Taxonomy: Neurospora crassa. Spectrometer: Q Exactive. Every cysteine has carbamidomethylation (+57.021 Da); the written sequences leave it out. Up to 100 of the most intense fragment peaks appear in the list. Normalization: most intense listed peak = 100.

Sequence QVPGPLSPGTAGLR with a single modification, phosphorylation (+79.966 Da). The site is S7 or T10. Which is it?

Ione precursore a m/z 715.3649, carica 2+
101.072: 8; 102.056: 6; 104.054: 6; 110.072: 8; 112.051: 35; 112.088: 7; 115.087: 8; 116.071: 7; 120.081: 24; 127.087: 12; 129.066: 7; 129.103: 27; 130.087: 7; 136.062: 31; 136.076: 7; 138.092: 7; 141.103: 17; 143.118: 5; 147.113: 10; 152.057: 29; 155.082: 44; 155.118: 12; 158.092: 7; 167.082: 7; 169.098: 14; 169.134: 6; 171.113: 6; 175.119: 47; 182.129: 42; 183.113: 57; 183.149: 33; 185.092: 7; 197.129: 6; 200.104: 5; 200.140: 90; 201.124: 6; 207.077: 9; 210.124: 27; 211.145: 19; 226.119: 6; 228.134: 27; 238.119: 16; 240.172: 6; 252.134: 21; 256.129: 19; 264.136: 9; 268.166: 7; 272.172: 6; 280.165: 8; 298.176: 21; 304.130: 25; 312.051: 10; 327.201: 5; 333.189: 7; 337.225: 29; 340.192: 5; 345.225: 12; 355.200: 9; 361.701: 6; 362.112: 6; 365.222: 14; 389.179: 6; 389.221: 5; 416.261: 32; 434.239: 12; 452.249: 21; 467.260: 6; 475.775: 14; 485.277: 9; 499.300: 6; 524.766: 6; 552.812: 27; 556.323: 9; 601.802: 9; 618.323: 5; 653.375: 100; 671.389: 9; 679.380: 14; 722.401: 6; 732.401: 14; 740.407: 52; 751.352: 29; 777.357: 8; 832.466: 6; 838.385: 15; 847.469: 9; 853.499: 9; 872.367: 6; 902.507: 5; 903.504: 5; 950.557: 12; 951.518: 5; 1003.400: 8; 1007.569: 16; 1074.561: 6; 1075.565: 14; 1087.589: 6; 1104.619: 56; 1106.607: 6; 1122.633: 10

Fits T10, not S7: b7 at 679.380 and y7 at 751.352. The site is T10, that is, QVPGPLSPGT[Phospho]AGLR.

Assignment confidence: near certain, 99%
Ion assignments:
| m/z | ion |
|---|---|
| 101.072 | a1 |
| 112.088 | Imm-R-NH3 |
| 158.092 | y1-NH3 |
| 175.119 | y1 |
| 200.140 | a2 |
| 210.124 | b2-H2O |
| 228.134 | b2 |
| 252.134 | internal PGP |
| 268.166 | internal GPL |
| 280.165 | internal PLS-H2O |
| 298.176 | internal PLS |
| 345.225 | y3 |
| 355.200 | internal GPLS |
| 365.222 | internal PGPL |
| 416.261 | y4 |
| 452.249 | internal PGPLS |
| 475.775 | y10-H3PO4++ |
| 499.300 | y5-H3PO4 |
| 524.766 | y10++ |
| 552.812 | y12-H3PO4++ |
| 556.323 | y6-H3PO4 |
| 601.802 | y12++ |
| 653.375 | y7-H3PO4 |
| 679.380 | b7 |
| 740.407 | y8-H3PO4 |
| 751.352 | y7 |
| 838.385 | y8 |
| 853.499 | y9-H3PO4 |
| 1007.569 | y11-H3PO4 |
| 1104.619 | y12-H3PO4 |